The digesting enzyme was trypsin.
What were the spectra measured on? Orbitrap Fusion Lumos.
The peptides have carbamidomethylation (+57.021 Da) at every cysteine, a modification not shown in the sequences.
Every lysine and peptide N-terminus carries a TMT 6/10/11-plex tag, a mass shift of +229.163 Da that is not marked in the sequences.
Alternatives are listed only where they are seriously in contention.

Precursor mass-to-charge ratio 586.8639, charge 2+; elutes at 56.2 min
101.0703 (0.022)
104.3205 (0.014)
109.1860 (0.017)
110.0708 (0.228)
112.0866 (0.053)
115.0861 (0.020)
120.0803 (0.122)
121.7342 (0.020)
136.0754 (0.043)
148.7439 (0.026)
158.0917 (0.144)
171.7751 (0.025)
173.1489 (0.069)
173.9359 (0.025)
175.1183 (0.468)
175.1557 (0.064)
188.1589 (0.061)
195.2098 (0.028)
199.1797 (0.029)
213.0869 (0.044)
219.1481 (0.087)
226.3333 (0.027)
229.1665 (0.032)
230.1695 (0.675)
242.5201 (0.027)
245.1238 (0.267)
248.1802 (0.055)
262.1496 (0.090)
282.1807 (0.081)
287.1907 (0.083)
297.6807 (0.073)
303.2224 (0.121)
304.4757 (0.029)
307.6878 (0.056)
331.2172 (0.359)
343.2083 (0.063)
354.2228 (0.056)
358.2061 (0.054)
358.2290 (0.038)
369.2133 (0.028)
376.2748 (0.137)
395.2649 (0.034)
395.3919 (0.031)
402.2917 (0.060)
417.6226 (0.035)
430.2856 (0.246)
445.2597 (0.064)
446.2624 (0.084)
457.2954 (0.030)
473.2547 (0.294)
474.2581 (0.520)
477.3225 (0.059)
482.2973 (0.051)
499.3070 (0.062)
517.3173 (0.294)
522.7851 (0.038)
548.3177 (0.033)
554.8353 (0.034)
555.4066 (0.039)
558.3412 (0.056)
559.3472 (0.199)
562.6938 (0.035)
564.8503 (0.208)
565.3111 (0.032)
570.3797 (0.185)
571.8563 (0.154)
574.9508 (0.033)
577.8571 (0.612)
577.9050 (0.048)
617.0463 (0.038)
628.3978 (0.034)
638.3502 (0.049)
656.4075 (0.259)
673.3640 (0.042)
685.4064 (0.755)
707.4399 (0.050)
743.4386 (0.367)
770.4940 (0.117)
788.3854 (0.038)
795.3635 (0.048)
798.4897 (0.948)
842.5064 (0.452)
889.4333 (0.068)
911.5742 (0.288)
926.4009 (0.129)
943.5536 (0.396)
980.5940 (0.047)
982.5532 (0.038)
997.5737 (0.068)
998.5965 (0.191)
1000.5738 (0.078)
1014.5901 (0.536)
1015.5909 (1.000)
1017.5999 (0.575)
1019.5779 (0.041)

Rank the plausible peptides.
1) TVSPALISR: 0.99

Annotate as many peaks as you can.
112.0866 imm(R-NH3) | 158.0917 y1-NH3 | 175.1183 y1 | 230.1695 whole tag | 245.1238 y2-NH3 | 262.1496 y2 | 282.1807 int(PAL) | 303.2224 a1 | 331.2172 b1 | 358.2061 y3-NH3 | 369.2133 int(SPAL) | 395.2649 int(PALI) | 402.2917 a2 | 430.2856 b2 | 482.2973 int(PALIS) | 499.3070 b3-H2O | 517.3173 b3 | 577.8571 parent-H2O++ | 656.4075 y6 | 685.4064 b5 | 743.4386 y7 | 770.4940 a6 | 798.4897 b6 | 842.5064 y8 | 911.5742 b7 | 980.5940 b8-H2O | 998.5965 b8

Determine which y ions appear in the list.
y1, y2, y6, y7 and y8.

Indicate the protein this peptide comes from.
TATA-binding protein interacting (TIP20) domain-containing protein (CAND1, A0ABI7XIP5), residues 374 to 382.

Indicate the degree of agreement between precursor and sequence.
Against the calculated m/z of 586.8637, the error is +0.4 ppm.

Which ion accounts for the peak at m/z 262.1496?
The peak at m/z 262.1496 is the ion y2, which here means the last 2 residues (SR), charge 1+.